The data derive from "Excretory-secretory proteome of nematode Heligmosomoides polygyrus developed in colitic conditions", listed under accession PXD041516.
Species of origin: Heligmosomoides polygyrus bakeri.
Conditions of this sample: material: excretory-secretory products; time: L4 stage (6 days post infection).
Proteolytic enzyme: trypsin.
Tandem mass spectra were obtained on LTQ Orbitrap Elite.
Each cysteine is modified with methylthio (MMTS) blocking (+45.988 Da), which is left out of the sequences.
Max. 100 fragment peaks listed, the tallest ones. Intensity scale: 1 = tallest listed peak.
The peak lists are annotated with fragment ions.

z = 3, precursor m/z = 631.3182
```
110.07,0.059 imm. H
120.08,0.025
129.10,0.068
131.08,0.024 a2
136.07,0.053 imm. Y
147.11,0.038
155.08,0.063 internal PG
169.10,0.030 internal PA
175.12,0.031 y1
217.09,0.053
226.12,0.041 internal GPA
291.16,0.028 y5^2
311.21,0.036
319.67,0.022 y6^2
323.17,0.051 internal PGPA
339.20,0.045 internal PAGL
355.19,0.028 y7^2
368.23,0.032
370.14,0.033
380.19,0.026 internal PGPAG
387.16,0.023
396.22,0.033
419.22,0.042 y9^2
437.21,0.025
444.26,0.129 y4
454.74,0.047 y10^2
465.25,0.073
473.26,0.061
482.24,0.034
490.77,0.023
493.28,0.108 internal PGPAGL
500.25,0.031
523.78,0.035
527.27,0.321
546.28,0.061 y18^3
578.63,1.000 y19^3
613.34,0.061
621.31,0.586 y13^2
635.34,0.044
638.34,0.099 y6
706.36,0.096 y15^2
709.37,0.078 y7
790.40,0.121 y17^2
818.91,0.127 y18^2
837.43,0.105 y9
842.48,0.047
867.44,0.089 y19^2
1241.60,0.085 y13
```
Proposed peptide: GTPGPAGLP(ox)GYAGAAGHP(ox)GVR
Confidence: likely, 70%
Lower-ranked matches: other [unlikely, 30%]